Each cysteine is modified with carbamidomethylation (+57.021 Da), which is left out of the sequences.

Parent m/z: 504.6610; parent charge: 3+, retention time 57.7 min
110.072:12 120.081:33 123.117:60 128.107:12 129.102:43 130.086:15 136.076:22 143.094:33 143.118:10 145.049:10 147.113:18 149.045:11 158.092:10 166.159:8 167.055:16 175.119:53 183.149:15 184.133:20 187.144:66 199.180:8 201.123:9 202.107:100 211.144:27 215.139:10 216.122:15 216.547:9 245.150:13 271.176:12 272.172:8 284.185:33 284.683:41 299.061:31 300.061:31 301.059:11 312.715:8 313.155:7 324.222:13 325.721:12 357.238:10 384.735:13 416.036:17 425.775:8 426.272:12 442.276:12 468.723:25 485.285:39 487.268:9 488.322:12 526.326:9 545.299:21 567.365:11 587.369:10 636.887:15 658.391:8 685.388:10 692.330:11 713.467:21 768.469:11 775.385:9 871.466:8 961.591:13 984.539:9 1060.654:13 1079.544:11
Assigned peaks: 175.119 y1 | 120.081 immonium F | 713.467 y6 | 1060.654 y9 | 961.591 y8 | 271.176 y2-NH3 | 488.322 y4 | 158.092 y1-NH3 | 357.238 y6++ | 587.369 y10++
Suggested sequence: KPLIVFTPKSLLR (0.99)
Modifications: none; Elemental formula: C73H126N18O16; Precursor mass error: +0.8 ppm; Cleavages seen: 6 of 12; Order taken from the database: K1-L3, F6-T7, P8-K9, S10-L12

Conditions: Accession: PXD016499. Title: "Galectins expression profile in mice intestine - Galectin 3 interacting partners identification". Sample source (organism): Mus musculus. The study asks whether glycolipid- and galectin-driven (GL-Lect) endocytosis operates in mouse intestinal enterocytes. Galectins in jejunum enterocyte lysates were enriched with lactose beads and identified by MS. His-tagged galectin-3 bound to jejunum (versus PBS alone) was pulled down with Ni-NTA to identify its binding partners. Sample conditions: strain: C57BL/6; material: jejunum enterocytes. Cleaved with trypsin. Fragmentation was carried out by HCD.